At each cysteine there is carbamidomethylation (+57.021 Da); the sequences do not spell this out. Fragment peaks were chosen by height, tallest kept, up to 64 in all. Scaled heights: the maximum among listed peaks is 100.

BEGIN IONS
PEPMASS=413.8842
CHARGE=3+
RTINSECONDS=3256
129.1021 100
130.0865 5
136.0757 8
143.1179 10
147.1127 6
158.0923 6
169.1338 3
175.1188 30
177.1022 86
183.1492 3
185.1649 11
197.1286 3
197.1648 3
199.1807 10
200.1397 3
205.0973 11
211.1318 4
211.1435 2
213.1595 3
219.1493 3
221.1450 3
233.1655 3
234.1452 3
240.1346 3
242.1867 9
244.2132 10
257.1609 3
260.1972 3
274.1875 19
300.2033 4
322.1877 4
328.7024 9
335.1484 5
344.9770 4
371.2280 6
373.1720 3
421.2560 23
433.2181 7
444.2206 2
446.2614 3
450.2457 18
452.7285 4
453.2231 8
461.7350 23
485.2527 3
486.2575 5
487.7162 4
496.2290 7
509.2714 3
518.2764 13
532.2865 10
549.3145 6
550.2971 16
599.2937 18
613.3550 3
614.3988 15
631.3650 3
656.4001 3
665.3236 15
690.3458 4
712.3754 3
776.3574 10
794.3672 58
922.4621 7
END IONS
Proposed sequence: GFLKEDEFVR
Reliability: very high, 99%
Not ruled out: none
Modifications: none | Molecular formula: C57H86N14O17 | Calculated mass: 1238.6295 Da | Precursor mass error: +1.0 ppm | Matched intensity: 54% | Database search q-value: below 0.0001 | Protein: Peptidase C1A papain C-terminal domain-containing protein (EHI_152220, C4LSR0) | Observed mass: 1238.631 Da
Matched peaks: a(2) 177.1022 | y(6) 794.3672 | y(1) 175.1188 | y(7)²⁺ 461.7350 | y(3) 421.2560 | y(2) 274.1875 | y(4) 550.2971 | y(5) 665.3236 | y(8)²⁺ 518.2764 | b(2) 205.0973 | y(6)-H2O 776.3574 | y(4)-H2O 532.2865 | internal LK 242.1867 | y(7)-NH3²⁺ 453.2231 | y(7) 922.4621 | y(1)-NH3 158.0923 | internal LKE 371.2280 | internal LKED 486.2575 | b(6) 690.3458 | y(3)²⁺ 211.1318 | y(7)-H2O²⁺ 452.7285 | internal KED 373.1720 | y(2)-NH3 257.1609 | y(8)-H2O²⁺ 509.2714

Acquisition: Organism: Entamoeba histolytica HM-1:IMSS. The sample: strain: HM-1:IMSS; material: trophozoites; genotype: empty vector (pEhEx-HA mock); treatment: DSP crosslinking; medium: BIS medium; extract: anti-HA co-immunoprecipitation eluate. The peptides result from digestion with trypsin. Analysis was carried out on Orbitrap Fusion Lumos.